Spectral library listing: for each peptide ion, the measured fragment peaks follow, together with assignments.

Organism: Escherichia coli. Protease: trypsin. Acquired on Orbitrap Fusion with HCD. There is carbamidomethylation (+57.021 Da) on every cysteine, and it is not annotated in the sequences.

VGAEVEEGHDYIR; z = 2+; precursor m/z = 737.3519
129.066 16 int GA
129.102 30 a2+
136.076 82 imm. Y
147.113 26
157.097 44 b2+
175.119 58 y1+
183.113 22
185.092 15
201.087 26 int AE
204.134 33
214.118 29
219.113 17
226.082 16
228.134 52 b3+
229.118 17 int EV
230.081 100
233.094 21
234.145 20
258.108 42 int GAE
261.090 26
311.106 22
313.187 17
329.182 38 a4+
357.177 87 b4+
397.208 20
451.266 33 y3+
471.292 33
660.309 17
688.323 24
703.351 20 y5+
760.373 52 y6+
889.414 49 y7+
1018.457 72 y8+
1020.463 77
1061.514 17
1062.517 18
1117.529 44 y9+
1119.531 47
1163.481 17
1165.487 21
P(correct): 99%

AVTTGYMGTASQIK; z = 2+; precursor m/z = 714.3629
129.102 14 y1-H2O+
130.086 18 y1-NH3+
131.118 21
136.075 25 imm. Y
143.118 100 a2+
147.112 18 y1+
171.112 73 b2+
175.107 22 int TT-CO
175.118 14
185.092 25 int TT-H2O
201.087 12
203.102 20 int TT
226.082 13
242.113 18
242.149 42 int QI
244.092 41
247.110 20
254.150 17 b3-H2O+
260.197 16 y2+
272.160 22 b3+
284.124 15
322.140 15 int TGY
355.197 19 b4-H2O+
430.229 35 b5+
457.190 16
475.201 12
475.287 21 y4+
546.323 15 y5+
704.393 65 y7+
835.433 52 y8+
989.517 15
998.495 20 y9+
1000.500 17
1055.516 47 y10+
1057.521 42
1060.544 21
1156.563 24 y11+
1158.569 22
1258.614 19
1259.617 20
P(correct): 99%